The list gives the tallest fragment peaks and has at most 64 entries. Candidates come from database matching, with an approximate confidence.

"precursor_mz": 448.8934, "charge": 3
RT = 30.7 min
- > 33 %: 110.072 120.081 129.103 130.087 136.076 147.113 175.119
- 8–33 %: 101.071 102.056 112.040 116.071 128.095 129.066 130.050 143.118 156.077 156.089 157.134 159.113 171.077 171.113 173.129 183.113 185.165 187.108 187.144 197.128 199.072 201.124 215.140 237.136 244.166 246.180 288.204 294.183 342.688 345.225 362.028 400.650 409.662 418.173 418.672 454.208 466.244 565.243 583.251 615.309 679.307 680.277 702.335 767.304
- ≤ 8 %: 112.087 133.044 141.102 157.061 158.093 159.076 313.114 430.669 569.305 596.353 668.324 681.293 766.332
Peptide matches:
1) VHTQLSDEM(ox)IR | 90%
Mods: oxidation on M9 | Calculated mass: 1343.6503 Da | Precursor mass error: +6.0 ppm | Stretches of unproven order: V1-H2, T3-Q4, D7-M9
Annotated peaks: Imm-Q at 101.07 | Imm-E at 102.06 | Imm-H at 110.07 | Imm-R-NH3 at 112.09 | y1-NH3 at 158.09 | y1 at 175.12 | b2 at 237.14 | y2 at 288.20 | b4 at 466.24 | y5-CH4SO at 615.31 | y5 at 679.31 | y6 at 766.33

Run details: Digest: trypsin. Instrument: Q Exactive (fragmentation by HCD).